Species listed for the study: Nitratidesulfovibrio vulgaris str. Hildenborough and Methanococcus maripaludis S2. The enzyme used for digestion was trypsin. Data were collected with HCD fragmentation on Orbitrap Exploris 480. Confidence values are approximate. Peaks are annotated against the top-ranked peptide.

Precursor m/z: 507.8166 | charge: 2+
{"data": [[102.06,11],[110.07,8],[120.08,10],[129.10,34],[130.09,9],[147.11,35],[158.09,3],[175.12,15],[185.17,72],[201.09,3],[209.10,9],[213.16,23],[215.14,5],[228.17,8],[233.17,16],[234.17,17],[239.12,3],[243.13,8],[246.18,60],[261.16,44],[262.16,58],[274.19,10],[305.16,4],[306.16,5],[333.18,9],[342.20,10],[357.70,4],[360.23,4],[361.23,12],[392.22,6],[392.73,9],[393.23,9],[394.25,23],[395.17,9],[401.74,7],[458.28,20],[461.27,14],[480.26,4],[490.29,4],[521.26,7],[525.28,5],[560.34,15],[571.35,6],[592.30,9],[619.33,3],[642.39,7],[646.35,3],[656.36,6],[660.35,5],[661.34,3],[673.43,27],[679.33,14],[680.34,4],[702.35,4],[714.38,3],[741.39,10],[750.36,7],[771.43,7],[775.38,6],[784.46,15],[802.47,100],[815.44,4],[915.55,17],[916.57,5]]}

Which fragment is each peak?
| m/z | ion |
|---|---|
| 147.11 | y1 +K |
| 333.18 | y3 +GE |
| 461.27 | y4 +K |
| 560.34 | y5 +V |
| 673.43 | y6 +L |
| 802.47 | y7 +E |
| 401.74 | y7 2+ |
| 915.55 | y8 +I |
| 458.28 | y8 2+ |
| 213.16 | b2 +VI |
| 342.20 | b3 +E |
| 129.10 | y1-H2O |
| 130.09 | y1-NH3 |
| 784.46 | y7-H2O |
| 392.73 | y7-H2O 2+ |
| 393.23 | y7-NH3 2+ |
| 361.23 | b7-H2O 2+ |
| 185.17 | a2 |
| 215.14 | internal-IE-CO |
| 228.17 | internal-VK |
| 243.13 | internal-IE |
| 102.06 | immonium E |

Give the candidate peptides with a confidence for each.
VIELVKGEK
P(correct): 0.99
Probable second peptide in the scan: KIISEAEASAESSAK (3+), giving y4 392.22, y5 521.26, y6 592.30, b6 642.39, y7 679.33, y8 750.36, b7 771.43